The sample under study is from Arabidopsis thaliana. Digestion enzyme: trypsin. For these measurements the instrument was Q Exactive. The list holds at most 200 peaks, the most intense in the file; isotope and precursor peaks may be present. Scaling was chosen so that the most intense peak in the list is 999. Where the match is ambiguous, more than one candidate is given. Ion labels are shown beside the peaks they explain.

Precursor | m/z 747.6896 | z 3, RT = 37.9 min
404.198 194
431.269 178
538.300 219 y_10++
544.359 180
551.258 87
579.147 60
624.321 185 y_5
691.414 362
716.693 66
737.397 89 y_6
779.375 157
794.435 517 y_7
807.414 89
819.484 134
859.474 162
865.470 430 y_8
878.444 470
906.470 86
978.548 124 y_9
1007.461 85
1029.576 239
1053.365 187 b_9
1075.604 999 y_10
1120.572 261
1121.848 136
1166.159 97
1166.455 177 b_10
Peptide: EPTFC(cam)MGDDIPLAGLSQRPH, 0.90
Calculated monoisotopic mass: 2240.0354 Da
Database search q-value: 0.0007
Observed mass: 2240.047 Da